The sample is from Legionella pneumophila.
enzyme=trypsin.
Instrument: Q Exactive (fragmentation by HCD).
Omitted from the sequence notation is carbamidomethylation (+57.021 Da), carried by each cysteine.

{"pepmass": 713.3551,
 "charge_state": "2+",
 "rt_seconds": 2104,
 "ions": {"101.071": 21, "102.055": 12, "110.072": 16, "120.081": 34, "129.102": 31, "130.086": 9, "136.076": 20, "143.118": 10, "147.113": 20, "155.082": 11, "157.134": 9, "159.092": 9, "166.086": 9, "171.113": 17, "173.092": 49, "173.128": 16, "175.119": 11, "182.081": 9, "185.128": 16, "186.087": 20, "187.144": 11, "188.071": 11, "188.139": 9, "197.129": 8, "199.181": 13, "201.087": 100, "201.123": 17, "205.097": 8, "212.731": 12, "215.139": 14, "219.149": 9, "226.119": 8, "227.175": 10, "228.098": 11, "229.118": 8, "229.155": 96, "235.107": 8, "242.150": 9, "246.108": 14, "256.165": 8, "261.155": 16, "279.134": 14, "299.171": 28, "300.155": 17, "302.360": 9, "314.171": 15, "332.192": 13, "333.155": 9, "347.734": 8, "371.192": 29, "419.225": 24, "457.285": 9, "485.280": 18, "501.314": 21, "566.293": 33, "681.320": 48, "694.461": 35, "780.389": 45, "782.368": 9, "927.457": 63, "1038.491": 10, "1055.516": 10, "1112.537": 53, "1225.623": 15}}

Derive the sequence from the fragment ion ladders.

The precursor's neutral mass is 1424.696 Da, given m/z 713.3551 and charge 2+.

Beginning at water plus a proton (19.018), read the y ions from the C-terminus:
y1 147.113: +128.095 = K
y2 261.155: +114.042 = N
y3 332.192: +71.037 = A
y4 419.225: +87.033 = S
y5 566.293: +147.068 = F
y6 681.320: +115.027 = D
y7 780.389: +99.069 = V
y8 927.457: +147.068 = F
y9 1055.516: +128.059 = Q
y10 1112.537: +57.021 = G
y11 1225.623: +113.086 = L/I
Remaining mass between the last y ion and MH+: 200.08 = a gap that could be A + E

b ladder, read from the N-terminal end, beginning with a proton (1.007):
b2 201.087: +200.080 = a gap that could be A + E
b3 314.171: +113.084 = L/I
b4 371.192: +57.021 = G

That gives [200.080]LGQFVDFSANK; these steps do not settle the rest. Read L as L or I.

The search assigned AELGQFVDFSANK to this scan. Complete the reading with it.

The gap of 200.080 is AE, calculated 200.080.
Its calculated mass is 1424.694 Da, and the precursor gives 1424.696.

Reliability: almost certain, 99%
Fragment ions: 147.113 is y1; 261.155 is y2; 332.192 is y3; 419.225 is y4; 566.293 is y5; 681.320 is y6; 780.389 is y7; 927.457 is y8; 1055.516 is y9; 1112.537 is y10; 1225.623 is y11; 201.087 is b2; 314.171 is b3; 371.192 is b4; 129.102 is y1-H2O; 130.086 is y1-NH3; 1038.491 is y9-NH3; 173.092 is a2; 143.118 is int. LG-CO; 171.113 is int. LG; 186.087 is int. GQ; 235.107 is int. FS; 299.171 is int. LGQ; 300.155 is int. ELG; 333.155 is int. GQF; 101.071 is Imm-Q; 102.055 is Imm-E; 120.081 is Imm-F